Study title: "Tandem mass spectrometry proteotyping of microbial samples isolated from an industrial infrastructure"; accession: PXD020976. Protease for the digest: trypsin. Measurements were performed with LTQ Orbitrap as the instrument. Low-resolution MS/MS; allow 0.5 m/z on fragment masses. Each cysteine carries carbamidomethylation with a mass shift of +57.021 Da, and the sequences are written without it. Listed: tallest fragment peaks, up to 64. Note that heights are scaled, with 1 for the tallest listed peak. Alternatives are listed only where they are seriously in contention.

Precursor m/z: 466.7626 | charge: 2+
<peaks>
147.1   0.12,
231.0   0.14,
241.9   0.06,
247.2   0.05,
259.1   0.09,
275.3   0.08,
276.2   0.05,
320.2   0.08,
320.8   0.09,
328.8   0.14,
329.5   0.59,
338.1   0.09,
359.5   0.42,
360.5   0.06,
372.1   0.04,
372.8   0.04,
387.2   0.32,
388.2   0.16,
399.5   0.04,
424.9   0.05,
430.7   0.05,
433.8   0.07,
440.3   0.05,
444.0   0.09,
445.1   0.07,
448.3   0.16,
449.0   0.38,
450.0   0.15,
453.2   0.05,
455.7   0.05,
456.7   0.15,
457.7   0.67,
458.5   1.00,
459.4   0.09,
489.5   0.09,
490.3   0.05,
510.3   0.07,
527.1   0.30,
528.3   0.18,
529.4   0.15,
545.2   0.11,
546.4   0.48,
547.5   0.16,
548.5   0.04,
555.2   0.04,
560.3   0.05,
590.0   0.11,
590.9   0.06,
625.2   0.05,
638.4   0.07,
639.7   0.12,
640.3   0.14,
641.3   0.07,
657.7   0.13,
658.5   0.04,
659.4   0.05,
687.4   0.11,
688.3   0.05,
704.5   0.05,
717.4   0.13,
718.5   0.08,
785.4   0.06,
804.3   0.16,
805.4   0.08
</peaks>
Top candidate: [Gln->pyro-Glu]-QFQGTLKK (confidence 0.98)
PTMs: cyclisation to pyroglutamate on the N-terminus | Calculated monoisotopic mass: 931.5127 Da | Precursor error: -2.2 ppm | Explained intensity: 27% | Cleavages seen: 5 of 7 | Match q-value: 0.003 | Protein match: Large ribosomal subunit protein uL3 (LEL_05868, A0A168G8W1) | Observed mass: 931.511 Da | Residues whose order the peaks leave open: Q1-F2, G4-T5
Labelled peaks: y1 (147.1) | a2 (231.0) | b2 (259.1) | y2 (275.3) | b3 (387.2) | y3 (388.2) | parent-H2O++ (457.7) | b5 (545.2) | y5 (546.4) | y5 isotope (547.5) | b6-H2O (640.3)